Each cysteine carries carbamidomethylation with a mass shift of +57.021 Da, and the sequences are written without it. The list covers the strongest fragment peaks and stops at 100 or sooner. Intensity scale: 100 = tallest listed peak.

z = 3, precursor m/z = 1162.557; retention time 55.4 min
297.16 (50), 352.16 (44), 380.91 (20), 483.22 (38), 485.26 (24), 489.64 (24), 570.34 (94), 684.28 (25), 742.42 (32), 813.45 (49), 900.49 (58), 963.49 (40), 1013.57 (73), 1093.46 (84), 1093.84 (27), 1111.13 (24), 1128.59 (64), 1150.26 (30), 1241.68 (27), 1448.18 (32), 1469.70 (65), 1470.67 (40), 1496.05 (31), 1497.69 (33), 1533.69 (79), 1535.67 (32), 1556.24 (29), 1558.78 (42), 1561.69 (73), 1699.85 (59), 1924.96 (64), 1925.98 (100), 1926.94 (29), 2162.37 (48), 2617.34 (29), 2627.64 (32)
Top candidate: M[+15.9949]QTDTTRENPQGSVPQAADSNLDLSATAPGQLR
Reliability: 90%
Close rivals: none
Bonds covered: 10 of 32; Precursor neutral mass: 3484.649 Da
Peak annotations:
mz,ion
570.34,y5
742.42,y7
813.45,y8
900.49,y9
1013.57,y10
1128.59,y11
1241.68,y12
1699.85,y17
1924.96,y19
1093.46,b9
1561.69,b14
1497.69,b14-CH4SO
1533.69,a14
297.16,PQA internal

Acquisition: Proteolytic enzyme: trypsin. Precursors were fragmented using HCD; instrument: Q Exactive.